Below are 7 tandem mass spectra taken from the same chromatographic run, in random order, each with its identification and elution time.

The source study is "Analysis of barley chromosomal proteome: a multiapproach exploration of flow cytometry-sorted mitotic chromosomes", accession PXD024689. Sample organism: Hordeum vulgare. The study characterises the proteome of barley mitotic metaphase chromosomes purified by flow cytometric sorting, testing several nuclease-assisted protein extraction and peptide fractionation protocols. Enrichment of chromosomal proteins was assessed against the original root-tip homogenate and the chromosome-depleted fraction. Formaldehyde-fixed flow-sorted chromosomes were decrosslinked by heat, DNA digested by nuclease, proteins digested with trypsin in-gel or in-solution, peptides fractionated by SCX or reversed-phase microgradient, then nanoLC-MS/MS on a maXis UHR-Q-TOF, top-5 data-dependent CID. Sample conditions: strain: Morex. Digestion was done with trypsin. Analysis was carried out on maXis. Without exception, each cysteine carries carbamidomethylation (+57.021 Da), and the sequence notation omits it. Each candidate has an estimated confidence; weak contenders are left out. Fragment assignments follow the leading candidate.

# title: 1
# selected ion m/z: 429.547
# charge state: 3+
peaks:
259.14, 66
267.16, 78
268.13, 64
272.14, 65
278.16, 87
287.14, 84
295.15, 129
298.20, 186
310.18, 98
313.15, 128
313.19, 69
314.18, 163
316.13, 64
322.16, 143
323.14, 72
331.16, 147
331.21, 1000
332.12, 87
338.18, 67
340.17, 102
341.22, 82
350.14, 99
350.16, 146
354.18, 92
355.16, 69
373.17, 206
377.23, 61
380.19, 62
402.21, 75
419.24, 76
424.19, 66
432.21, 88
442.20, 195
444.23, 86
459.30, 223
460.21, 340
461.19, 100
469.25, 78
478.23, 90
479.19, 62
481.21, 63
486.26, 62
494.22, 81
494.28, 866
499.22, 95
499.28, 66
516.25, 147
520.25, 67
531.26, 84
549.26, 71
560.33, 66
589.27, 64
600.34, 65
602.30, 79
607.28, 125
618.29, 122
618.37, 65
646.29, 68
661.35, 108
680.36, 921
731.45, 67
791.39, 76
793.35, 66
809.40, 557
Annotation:
y3 +VGR 331.21
y4 +Y 494.28
y5 +W 680.36
y6 +E 809.40
y7(2+) +K 469.25
b3 +FSD 350.14
b4 +K 478.23
b5 +E 607.28
b6 +W 793.35
y3-17 314.18
y6-18 791.39
b3-18 332.12
b5-18 589.27
int. SDK-18 313.15
int. EW 316.13
int. SDK 331.16
int. DKE 373.17
int. KEW 444.23
int. SDKE 460.21
int. EWY-18 461.19
int. EWY 479.19
Proposed peptide: FSDKEWYVGR [0.99]
Elution time: 28.2 minutes

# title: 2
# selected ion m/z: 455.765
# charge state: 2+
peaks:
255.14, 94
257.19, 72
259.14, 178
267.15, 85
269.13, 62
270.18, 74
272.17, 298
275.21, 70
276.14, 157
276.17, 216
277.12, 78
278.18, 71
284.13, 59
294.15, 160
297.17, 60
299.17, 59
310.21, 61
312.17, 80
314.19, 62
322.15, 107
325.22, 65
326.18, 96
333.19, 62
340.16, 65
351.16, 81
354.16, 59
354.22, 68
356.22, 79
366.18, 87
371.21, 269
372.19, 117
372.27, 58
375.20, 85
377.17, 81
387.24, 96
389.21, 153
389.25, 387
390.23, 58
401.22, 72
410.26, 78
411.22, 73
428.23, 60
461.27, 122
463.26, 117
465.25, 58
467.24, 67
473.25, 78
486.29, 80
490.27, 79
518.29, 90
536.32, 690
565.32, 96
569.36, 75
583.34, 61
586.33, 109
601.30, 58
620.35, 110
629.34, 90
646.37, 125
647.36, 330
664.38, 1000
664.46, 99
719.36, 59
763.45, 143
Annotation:
y2 +TR 276.17
y3 +L 389.25
y4 +F 536.32
y5 +Q 664.38
y6 +V 763.45
b3 +FVQ 375.20
y2-17 259.14
y5-18 646.37
y5-17 647.36
Proposed peptide: FVQFLTR [0.99]
Elution time: 37.9 minutes

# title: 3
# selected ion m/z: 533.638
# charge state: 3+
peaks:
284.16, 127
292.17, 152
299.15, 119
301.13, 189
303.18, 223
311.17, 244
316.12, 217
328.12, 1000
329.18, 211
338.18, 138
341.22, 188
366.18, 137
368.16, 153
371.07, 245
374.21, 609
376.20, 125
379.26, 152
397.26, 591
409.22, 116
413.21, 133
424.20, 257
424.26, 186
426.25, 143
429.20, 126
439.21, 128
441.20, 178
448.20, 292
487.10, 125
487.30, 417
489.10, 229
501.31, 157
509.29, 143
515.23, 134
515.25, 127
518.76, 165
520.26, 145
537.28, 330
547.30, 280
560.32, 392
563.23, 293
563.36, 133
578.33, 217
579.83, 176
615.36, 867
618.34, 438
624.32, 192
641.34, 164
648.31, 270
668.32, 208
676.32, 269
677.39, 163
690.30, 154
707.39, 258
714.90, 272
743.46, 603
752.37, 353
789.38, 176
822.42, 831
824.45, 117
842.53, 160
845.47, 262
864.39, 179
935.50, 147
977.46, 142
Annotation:
y2 +QR 303.18
y3 +A 374.21
y4 +L 487.30
y5 +Q 615.36
y6 +K 743.46
y7 +V 842.53
y13(2+) 714.90
b4 329.18
b4-18 311.17
b5-18 424.26
int. GEE 316.12
Proposed peptide: GLGTIGEEVKQLAQR [0.99]
Looks chimeric with: SQISHAQPDDLIDFYHLK (4+), giving y3 397.26, y4 560.32, y5 707.39, b7 752.37, y6 822.42, y7 935.50
Elution time: 47.8 minutes

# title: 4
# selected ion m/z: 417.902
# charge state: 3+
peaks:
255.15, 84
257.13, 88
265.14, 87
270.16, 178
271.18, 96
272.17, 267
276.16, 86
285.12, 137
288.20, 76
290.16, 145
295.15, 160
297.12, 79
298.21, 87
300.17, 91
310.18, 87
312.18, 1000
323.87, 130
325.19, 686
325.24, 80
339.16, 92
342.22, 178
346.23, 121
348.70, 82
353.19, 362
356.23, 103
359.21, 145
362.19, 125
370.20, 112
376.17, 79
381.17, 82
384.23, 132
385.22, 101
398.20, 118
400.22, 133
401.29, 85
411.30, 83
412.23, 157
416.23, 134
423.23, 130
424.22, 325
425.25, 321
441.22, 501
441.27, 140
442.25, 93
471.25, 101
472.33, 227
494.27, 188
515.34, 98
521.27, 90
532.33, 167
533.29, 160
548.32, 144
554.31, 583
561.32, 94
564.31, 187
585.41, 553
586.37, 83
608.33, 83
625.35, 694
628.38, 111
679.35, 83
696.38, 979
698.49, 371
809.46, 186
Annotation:
y2 +HR 312.18
y3 +E 441.22
y4 +I 554.31
y5 +A 625.35
y6 +A 696.38
y6(2+) 348.70
y7 +I 809.46
y10(2+) +QGA 533.29
y2-17 295.15
y5-17 608.33
y6-17 679.35
int. QGA 257.13
Proposed peptide: SVQGAIAAIEHR [0.99]
Elution time: 36.9 minutes

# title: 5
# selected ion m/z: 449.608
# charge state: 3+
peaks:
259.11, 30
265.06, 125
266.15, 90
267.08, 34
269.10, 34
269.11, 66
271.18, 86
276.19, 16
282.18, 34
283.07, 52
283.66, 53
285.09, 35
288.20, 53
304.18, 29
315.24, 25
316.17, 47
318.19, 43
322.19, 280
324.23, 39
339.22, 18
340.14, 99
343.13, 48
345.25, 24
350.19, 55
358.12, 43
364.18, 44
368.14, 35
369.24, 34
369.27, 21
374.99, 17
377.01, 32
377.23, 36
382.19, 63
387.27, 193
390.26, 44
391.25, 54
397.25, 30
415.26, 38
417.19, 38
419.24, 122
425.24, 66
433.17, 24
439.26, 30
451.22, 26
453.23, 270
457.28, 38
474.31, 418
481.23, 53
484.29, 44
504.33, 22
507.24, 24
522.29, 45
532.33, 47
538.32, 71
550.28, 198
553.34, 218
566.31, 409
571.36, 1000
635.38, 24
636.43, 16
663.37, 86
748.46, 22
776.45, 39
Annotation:
y2 +LR 288.20
y3 +V 387.27
y4 +S 474.31
y5 +P 571.36
y7(2+) +PL 391.25
b3 +IAH 322.19
b4 +M 453.23
b5 +L 566.31
b5(2+) 283.66
b6 +P 663.37
b7 +L 776.45
y2-17 271.18
y4-17 457.28
y5-18 553.34
b3-18 304.18
a6 635.38
a7 748.46
int. AHM 340.14
int. HML 382.19
Proposed peptide: IAHMLPLPSVLR [0.99]
Elution time: 50.0 minutes

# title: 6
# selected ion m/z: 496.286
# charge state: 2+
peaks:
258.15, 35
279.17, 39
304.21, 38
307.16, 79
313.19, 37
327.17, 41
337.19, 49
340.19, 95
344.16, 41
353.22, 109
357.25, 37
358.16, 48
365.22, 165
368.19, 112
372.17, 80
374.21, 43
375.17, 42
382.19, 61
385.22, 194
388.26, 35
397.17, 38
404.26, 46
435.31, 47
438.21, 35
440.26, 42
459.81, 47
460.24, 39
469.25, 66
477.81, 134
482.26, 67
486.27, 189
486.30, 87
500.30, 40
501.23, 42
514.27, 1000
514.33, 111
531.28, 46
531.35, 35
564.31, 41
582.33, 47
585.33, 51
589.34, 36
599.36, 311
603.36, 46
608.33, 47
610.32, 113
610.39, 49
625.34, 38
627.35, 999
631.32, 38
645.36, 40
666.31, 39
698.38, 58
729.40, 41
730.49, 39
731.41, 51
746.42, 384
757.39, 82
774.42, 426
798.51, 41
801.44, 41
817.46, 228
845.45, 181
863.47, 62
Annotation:
y3 +FAK 365.22
b3 +RVE 385.22
b4 +E 514.27
b5 +L 627.35
b6 +F 774.42
b7 +A 845.45
y5-18 589.34
b3-17 368.19
b5-17 610.32
b6-17 757.39
a4 486.27
a5 599.36
a6 746.42
a7 817.46
Proposed peptide: RVEELFAK [0.99]
Elution time: 16.6 minutes

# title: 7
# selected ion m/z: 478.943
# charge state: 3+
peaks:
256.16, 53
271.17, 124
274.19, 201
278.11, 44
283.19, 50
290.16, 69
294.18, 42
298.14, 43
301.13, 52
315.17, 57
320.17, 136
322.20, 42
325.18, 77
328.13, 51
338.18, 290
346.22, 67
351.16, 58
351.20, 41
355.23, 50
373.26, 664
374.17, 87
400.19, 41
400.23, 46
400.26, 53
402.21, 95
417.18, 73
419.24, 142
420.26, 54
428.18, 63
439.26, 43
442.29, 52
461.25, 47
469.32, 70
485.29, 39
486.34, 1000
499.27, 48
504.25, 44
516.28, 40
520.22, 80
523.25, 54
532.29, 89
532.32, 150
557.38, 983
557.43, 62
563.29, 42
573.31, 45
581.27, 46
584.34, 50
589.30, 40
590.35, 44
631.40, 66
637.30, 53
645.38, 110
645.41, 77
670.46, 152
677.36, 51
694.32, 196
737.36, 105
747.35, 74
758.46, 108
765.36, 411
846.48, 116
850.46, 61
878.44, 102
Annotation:
y2 +VR 274.19
y3 +V 373.26
y4 +L 486.34
y5 +A 557.38
y6 +L 670.46
b3 +SLH 338.18
b6 +PSD 637.30
b7 +G 694.32
b8 +A 765.36
b9 +L 878.44
y4-17 469.32
b3-18 320.17
b8-18 747.35
b8-18(2+) 374.17
a8 737.36
int. ALA 256.16
int. PSDGA 428.18
Proposed peptide: SLHPSDGALALVVR [0.99]
Elution time: 42.1 minutes